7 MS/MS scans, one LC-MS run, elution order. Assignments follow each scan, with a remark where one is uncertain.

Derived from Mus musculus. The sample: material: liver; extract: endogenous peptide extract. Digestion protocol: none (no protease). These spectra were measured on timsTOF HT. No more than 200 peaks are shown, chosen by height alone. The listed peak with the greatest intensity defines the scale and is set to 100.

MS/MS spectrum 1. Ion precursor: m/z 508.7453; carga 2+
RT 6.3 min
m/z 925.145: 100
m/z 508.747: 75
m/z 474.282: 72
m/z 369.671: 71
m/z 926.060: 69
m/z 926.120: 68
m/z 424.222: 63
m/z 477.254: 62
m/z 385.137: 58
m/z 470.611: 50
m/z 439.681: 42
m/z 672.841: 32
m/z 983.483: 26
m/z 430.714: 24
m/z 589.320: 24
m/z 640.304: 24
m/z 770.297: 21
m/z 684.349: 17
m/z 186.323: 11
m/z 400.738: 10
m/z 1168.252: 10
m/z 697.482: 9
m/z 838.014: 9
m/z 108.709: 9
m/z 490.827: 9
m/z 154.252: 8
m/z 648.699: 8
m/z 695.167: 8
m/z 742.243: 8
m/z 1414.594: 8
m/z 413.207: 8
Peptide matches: none found

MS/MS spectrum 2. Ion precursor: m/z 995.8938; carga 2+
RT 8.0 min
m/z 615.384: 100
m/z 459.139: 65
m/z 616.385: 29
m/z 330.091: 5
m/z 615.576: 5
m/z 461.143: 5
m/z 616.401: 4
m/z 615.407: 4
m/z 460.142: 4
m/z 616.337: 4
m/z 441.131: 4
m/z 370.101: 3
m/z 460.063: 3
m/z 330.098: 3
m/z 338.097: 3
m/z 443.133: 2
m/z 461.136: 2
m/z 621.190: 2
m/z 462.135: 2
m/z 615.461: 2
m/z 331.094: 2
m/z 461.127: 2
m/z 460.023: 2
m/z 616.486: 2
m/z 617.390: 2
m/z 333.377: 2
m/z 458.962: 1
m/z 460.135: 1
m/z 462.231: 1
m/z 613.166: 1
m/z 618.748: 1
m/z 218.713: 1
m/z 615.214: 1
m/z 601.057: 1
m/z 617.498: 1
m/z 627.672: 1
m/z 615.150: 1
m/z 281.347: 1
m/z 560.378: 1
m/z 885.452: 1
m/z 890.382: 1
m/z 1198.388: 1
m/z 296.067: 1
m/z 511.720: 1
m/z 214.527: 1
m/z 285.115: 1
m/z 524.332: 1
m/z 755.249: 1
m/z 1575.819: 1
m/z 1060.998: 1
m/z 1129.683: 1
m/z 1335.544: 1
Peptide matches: no confident match

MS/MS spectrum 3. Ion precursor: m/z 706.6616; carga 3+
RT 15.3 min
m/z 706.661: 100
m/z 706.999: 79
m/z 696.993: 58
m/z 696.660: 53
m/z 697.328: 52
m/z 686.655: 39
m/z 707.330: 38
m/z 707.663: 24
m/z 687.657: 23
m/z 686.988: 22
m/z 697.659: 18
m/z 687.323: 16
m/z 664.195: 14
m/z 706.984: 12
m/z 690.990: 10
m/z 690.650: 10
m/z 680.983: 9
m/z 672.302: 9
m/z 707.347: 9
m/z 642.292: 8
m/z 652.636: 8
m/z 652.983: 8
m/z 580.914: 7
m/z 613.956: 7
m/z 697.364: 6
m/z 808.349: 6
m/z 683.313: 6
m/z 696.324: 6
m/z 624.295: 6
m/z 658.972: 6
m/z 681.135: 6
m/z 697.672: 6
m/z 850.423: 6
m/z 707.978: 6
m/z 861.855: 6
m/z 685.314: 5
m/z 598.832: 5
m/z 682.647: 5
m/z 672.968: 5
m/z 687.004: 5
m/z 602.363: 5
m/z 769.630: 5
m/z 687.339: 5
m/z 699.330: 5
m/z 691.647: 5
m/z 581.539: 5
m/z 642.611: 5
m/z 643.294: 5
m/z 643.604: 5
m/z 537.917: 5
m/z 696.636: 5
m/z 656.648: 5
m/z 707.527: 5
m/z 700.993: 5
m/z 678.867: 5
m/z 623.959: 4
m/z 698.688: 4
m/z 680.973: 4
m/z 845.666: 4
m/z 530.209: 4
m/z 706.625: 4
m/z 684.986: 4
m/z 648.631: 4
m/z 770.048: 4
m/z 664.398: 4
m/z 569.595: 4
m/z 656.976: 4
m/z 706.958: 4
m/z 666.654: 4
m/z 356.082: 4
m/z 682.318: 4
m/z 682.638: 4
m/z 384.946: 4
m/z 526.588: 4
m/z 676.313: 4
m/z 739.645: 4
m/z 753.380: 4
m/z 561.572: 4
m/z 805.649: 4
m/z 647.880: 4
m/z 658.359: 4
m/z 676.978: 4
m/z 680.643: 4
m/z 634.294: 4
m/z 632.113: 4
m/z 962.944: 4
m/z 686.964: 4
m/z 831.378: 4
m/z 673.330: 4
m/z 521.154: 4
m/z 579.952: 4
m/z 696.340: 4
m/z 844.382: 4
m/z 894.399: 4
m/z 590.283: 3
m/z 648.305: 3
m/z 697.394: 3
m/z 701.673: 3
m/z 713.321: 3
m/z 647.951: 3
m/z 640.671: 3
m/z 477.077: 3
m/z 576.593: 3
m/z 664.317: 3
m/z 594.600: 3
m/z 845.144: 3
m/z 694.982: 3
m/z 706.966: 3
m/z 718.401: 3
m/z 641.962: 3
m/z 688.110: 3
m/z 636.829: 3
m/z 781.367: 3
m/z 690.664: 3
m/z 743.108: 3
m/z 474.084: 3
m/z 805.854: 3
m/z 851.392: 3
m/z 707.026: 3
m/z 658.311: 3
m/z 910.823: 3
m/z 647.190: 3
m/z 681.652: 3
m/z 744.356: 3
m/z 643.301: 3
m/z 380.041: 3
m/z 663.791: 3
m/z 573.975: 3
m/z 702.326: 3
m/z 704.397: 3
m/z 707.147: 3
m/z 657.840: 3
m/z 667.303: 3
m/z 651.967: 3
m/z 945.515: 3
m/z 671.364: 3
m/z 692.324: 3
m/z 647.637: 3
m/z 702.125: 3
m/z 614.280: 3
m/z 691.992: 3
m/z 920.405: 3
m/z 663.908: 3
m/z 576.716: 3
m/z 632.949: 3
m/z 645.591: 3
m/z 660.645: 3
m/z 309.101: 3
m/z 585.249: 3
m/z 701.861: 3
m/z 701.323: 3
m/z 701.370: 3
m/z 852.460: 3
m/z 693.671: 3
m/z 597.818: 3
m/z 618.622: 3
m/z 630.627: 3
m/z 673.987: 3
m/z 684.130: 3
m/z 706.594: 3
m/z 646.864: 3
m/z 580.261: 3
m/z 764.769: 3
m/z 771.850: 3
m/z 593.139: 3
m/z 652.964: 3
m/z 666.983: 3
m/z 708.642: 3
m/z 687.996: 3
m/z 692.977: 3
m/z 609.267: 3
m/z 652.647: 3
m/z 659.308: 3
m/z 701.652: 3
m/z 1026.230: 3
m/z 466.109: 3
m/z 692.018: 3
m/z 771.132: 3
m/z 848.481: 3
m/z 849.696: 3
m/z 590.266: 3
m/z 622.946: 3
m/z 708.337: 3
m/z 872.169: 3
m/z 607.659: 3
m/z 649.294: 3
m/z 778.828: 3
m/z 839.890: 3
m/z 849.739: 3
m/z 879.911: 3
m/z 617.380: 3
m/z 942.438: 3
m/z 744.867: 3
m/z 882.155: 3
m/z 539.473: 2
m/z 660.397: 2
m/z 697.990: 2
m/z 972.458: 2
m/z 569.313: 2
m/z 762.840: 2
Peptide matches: unidentified

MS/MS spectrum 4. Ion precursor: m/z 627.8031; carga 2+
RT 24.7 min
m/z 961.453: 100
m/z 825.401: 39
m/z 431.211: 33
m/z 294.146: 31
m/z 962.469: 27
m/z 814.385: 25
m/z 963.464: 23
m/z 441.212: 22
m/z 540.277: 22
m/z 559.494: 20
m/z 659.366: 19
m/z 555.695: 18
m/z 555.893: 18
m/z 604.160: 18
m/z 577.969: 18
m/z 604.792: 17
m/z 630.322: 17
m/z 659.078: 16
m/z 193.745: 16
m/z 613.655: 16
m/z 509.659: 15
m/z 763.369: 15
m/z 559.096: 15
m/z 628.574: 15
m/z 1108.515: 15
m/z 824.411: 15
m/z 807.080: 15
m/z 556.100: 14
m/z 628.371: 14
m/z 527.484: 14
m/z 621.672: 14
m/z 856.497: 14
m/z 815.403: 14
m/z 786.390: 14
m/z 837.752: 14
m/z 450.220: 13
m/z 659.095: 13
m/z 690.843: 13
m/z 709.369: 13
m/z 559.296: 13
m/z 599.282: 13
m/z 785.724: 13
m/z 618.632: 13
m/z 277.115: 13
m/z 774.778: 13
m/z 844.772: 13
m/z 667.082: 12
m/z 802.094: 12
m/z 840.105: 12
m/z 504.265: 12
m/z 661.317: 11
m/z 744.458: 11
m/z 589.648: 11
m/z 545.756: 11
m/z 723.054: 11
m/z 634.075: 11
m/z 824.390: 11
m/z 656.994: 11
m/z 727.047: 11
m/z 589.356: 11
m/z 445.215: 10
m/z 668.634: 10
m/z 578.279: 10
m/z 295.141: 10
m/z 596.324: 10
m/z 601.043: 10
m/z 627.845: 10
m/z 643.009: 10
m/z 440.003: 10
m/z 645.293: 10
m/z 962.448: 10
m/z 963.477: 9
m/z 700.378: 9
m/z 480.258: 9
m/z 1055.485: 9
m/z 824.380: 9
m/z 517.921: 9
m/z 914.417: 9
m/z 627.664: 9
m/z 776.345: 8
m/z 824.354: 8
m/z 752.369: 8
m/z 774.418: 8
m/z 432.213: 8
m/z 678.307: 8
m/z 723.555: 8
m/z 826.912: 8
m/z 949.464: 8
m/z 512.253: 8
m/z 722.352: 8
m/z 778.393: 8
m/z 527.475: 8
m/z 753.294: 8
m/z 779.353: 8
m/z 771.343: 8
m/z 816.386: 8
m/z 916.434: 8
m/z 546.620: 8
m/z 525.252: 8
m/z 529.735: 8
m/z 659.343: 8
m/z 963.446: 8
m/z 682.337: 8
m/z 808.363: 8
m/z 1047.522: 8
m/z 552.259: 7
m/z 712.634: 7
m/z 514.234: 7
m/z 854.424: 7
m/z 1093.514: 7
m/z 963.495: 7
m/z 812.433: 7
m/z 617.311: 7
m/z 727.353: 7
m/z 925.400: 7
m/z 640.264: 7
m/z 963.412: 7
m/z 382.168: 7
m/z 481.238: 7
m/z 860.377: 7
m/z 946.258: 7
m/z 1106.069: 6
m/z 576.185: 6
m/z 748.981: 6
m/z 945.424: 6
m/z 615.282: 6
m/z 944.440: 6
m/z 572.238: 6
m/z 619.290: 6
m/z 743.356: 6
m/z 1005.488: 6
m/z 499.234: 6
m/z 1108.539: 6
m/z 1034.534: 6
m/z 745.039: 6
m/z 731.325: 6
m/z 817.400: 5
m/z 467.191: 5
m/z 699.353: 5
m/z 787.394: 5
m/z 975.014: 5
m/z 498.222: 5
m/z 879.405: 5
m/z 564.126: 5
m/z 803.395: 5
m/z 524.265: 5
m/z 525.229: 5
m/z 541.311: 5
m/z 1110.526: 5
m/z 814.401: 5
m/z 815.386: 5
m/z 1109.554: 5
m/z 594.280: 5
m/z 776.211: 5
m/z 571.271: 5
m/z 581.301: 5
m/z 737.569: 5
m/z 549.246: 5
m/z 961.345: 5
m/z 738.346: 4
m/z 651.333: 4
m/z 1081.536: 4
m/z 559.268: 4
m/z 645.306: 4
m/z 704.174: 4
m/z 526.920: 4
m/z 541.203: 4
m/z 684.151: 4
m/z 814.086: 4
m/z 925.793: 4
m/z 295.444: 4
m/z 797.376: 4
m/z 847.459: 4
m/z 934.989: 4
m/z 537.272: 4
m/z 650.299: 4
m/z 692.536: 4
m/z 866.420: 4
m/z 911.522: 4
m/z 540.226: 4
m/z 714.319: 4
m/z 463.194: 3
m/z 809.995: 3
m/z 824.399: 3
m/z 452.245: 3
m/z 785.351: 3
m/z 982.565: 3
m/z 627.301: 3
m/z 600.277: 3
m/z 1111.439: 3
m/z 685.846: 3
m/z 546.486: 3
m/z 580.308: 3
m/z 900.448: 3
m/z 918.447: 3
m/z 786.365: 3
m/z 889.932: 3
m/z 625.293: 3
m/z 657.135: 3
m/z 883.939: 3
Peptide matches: {"GKMNPQSAFFQ": "strong, 90%"}
Chemical formula: C56H83N15O16S | Cleavages seen: 6 of 10
What each peak is: b9 961.453; b4 431.211; y2 294.146; b8 814.385; y3 441.212; b10 1108.515; a8 786.390; y5 599.282; y2-17 277.115; b10-18^2 545.756; y7 824.390; b4 13C 432.213; y4 512.253; b9^2 481.238; b9-17 944.440; precursor-17^2 619.290; b7 743.356; a8 13C 787.394; b8 13C 815.386

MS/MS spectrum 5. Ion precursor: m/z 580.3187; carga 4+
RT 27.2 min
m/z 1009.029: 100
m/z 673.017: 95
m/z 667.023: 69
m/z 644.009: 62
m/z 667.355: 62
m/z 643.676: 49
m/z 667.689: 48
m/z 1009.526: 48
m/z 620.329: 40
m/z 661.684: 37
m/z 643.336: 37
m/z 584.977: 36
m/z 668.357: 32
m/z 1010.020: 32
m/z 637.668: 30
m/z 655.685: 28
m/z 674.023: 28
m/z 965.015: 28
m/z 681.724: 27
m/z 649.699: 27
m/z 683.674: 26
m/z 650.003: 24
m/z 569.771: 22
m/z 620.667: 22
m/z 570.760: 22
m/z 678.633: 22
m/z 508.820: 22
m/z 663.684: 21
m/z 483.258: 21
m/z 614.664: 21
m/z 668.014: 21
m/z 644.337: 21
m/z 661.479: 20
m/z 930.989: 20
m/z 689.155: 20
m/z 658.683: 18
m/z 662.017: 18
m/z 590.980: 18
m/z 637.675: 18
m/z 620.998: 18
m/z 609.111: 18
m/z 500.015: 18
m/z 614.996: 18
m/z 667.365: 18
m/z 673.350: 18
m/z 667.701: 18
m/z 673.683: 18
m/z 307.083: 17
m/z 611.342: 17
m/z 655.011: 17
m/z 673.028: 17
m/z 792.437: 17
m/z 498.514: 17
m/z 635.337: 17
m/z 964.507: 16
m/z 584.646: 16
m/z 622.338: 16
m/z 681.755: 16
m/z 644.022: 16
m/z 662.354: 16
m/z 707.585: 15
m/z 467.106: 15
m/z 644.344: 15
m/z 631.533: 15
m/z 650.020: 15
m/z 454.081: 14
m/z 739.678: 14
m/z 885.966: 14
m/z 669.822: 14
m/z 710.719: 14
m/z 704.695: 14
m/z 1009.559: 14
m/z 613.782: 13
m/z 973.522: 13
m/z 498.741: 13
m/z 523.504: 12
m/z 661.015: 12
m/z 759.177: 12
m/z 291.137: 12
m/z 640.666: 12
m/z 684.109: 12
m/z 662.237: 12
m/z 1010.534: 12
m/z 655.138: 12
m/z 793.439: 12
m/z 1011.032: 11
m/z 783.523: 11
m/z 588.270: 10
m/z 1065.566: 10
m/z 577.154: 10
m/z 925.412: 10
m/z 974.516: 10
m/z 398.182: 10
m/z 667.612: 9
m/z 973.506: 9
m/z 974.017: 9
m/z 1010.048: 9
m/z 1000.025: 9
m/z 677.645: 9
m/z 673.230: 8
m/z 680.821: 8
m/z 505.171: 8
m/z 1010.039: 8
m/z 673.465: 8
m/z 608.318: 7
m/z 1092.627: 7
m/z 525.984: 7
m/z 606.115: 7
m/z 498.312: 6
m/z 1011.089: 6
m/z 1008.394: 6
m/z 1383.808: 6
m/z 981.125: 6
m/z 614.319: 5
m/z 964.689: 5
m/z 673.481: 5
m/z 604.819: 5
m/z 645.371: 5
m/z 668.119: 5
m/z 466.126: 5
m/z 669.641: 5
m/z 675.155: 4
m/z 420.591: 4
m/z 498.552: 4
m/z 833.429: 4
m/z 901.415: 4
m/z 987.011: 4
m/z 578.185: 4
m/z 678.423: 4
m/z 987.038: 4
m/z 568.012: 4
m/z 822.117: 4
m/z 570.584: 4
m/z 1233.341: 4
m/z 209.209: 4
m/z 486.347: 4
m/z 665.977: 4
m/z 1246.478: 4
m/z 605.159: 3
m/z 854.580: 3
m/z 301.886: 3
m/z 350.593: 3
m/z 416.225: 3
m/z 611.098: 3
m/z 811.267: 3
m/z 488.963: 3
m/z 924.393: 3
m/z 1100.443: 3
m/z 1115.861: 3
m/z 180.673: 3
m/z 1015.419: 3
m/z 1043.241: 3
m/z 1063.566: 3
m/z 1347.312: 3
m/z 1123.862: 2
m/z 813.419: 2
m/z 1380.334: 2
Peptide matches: unknown

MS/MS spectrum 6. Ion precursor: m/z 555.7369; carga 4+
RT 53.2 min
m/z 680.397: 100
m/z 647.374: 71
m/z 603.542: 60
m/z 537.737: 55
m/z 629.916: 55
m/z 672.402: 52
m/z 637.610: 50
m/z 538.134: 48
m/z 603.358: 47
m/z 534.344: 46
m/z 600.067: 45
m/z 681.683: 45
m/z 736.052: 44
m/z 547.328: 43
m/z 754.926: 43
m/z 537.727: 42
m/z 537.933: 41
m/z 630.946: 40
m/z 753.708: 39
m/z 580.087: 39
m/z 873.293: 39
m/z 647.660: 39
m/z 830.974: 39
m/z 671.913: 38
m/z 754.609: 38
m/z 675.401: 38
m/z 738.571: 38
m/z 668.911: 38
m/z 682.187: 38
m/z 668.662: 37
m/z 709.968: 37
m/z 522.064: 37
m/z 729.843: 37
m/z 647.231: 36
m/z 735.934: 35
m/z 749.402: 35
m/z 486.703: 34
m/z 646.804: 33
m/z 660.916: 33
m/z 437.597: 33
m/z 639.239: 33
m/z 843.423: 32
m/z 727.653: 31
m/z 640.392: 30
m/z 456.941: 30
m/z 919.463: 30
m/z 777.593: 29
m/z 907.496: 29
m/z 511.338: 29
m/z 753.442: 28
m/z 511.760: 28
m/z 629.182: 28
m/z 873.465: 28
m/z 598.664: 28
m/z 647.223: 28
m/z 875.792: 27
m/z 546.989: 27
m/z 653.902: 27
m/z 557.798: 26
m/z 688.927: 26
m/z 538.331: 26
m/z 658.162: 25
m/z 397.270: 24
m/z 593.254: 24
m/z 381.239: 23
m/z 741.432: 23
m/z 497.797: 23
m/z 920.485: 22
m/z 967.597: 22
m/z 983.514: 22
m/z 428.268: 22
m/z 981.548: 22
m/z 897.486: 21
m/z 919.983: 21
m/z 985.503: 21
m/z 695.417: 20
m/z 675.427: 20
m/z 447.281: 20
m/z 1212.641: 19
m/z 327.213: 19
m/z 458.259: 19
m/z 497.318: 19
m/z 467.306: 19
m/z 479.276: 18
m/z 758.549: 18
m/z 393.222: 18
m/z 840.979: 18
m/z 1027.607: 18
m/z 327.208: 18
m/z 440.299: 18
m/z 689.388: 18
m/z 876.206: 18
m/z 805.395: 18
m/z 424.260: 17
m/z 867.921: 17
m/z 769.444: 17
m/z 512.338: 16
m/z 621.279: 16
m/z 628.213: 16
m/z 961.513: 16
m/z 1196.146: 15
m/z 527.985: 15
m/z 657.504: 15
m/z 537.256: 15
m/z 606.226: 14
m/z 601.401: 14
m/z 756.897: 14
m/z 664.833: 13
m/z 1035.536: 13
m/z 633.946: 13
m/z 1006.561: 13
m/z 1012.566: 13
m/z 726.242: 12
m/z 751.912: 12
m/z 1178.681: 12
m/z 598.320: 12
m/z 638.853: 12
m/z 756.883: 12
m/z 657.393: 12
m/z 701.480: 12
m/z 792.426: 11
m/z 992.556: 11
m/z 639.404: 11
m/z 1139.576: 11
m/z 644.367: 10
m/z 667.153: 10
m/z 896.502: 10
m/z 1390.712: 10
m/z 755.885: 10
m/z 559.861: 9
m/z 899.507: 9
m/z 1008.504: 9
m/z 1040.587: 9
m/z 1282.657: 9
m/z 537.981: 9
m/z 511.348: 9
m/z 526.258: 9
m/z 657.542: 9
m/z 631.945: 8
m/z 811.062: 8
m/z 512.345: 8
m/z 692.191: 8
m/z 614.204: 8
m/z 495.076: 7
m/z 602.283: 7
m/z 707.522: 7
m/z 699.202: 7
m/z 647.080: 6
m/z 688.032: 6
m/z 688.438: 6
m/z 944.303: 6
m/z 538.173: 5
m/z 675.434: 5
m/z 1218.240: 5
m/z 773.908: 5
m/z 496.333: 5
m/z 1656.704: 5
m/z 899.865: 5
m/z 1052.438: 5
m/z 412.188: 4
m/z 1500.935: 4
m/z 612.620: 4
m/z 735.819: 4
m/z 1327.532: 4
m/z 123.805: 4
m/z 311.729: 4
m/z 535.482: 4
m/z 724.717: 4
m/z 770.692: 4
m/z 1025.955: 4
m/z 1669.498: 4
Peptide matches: unassigned

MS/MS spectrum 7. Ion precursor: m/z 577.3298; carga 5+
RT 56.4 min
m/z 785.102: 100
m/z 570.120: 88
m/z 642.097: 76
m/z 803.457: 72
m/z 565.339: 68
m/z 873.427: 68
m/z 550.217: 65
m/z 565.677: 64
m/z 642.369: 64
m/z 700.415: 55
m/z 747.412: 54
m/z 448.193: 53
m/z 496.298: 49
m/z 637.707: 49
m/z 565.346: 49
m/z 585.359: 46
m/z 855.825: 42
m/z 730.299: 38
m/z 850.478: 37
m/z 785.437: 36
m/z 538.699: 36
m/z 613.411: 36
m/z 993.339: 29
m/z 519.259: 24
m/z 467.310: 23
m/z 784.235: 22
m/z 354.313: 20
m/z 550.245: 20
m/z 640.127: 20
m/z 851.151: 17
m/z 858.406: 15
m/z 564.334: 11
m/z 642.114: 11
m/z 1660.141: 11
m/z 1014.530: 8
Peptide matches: no reliable match